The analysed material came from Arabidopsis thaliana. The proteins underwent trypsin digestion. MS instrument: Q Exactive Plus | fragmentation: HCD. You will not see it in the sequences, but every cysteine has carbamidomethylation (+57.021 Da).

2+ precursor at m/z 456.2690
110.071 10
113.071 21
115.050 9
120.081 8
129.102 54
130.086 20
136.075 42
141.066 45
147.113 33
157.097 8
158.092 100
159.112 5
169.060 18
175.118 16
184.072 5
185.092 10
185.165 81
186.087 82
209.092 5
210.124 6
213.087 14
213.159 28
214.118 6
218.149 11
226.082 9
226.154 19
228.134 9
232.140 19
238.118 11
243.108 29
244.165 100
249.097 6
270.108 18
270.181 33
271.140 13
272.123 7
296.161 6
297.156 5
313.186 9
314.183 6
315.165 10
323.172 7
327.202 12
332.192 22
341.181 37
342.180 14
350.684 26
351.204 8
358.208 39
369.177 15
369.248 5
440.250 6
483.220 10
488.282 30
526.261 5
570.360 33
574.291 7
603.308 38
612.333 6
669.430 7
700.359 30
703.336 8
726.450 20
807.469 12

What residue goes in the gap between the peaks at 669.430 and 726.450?
A difference of 57.020 is observed; it matches glycine (G), residue mass 57.021.

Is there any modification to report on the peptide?
No modifications to list.

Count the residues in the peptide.
9 residues.

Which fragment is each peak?
y1-H2O (129.102), y1-NH3 (130.086), y1 (147.113), int. GV (157.097), a2 (158.092), b2-NH3 (169.060), int. VI-CO (185.165), b2 (186.087), int. VI (213.159), int. VN (214.118), b3-NH3 (226.082), y2-H2O (226.154), int. AGV (228.134), b3 (243.108), y2 (244.165), int. GVI (270.181), a4 (314.183), int. IVN (327.202), y3-NH3 (341.181), b4 (342.180), y3 (358.208), int. GVIV (369.248), y4-NH3 (440.250), y5 (570.360), y6 (669.430), y7 (726.450)

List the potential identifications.
NAGVIVNPK 99%